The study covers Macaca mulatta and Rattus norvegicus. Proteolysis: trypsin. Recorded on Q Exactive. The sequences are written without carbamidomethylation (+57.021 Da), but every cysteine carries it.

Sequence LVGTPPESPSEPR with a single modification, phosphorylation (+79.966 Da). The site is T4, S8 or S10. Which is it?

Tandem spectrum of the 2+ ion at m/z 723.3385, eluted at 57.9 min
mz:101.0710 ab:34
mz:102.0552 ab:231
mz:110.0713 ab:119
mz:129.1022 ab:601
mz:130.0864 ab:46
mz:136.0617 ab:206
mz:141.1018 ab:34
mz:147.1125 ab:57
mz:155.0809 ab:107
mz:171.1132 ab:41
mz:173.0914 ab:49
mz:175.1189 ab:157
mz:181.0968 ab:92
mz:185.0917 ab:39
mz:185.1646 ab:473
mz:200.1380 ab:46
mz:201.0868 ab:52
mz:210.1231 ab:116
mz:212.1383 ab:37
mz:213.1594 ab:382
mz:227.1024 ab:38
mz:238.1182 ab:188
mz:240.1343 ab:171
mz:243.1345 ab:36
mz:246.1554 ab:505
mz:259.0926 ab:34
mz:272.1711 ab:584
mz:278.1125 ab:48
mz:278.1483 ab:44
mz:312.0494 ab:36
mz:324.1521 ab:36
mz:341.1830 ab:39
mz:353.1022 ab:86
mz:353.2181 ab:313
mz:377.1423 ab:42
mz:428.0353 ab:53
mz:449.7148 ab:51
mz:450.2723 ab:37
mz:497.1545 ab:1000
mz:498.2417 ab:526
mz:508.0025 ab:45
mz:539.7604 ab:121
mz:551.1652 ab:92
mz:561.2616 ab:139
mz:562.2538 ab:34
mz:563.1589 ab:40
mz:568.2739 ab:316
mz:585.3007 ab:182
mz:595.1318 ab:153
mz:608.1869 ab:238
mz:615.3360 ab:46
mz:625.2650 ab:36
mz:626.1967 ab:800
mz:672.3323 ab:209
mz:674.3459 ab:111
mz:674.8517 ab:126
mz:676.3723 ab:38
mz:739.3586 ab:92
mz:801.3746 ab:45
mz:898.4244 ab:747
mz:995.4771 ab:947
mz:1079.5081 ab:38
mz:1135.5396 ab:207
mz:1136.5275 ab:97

The modification must be on T4, not on S8, to fit y9++ at 498.2417, y8+ at 898.4244 and y9+ at 995.4771. Agreement with y9++ at 498.2417, y8+ at 898.4244 and y9+ at 995.4771 is found for T4 but not for S10. LVGT[+79.9663]PPESPSEPR, with T4 as the site.

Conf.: 0.99
Peaks accounted for: 102.06 (E immonium), 175.12 (y1+), 185.09 (int SP), 185.16 (a2+), 213.16 (b2+), 227.10 (int PE), 272.17 (y2+), 324.15 (int PPE), 353.22 (b4-H3PO4+), 449.71 (y8++), 450.27 (b5-H3PO4+), 498.24 (y9++), 539.76 (y10-H3PO4++), 568.27 (y5-NH3+), 585.30 (y5+), 672.33 (y6+), 674.35 (prec-H3PO4++), 674.85 (prec-H3PO4++ isotope), 801.37 (y7+), 898.42 (y8+), 995.48 (y9+), 1135.54 (y11-H3PO4+)